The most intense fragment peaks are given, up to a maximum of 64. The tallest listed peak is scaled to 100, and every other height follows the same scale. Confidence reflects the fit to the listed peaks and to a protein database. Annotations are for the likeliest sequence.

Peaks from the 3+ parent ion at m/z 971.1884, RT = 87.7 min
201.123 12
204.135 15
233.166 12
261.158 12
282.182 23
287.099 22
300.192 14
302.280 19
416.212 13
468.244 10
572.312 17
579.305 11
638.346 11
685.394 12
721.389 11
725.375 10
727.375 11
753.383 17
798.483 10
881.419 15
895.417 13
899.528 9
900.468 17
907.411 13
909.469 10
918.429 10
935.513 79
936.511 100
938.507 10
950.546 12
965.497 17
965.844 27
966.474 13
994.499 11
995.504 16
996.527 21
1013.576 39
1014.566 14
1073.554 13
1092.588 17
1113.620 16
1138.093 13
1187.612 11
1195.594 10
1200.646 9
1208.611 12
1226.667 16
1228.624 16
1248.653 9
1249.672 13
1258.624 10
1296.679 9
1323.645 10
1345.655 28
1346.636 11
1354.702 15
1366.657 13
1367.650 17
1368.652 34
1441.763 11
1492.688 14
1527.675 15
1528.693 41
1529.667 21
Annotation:
204.135 y2
416.212 y4
572.312 y5
685.394 y6
798.483 y7
899.528 y8
1013.576 y9
1226.667 y11
1441.763 y13
721.389 y13++
1073.554 y19++
468.244 b4
638.346 b6
1113.620 b10
900.468 b16++
1248.653 b22++
1354.702 b24++
996.527 y9-NH3
727.375 b13-NH3++
965.497 p-NH3+++
Leading candidate: [Gln->pyro-Glu]-QIKDAVKALYDIESQNVNTLIRPDGK (firm, 99%)
Mods: cyclisation to pyroglutamate on the N-terminus
Molecular formula: C128H211N35O42
Error: -0.6 ppm
Matched intensity: 26%
Backbone bonds with an ion: 14 of 25
Protein's organism: Ectocarpus siliculosus

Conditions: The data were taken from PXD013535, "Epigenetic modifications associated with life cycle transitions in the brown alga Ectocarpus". The sample analysed here came from Ectocarpus siliculosus. Histones acid-extracted from isolated nuclei, TCA-precipitated, separated on 14% SDS-PAGE; bands excised and digested with trypsin/LysC (or chymotrypsin, ArgC, elastase); nanoLC-MS/MS on Q Exactive HF-X or TripleTOF 6600, Mascot search. Sample details: strain: Ec32; material: histones from isolated nuclei; extract: acid-extracted histones, SDS-PAGE gel band, protease digest. Proteolysis: trypsin. Tandem mass spectra were obtained on Q Exactive HF-X by means of HCD fragmentation.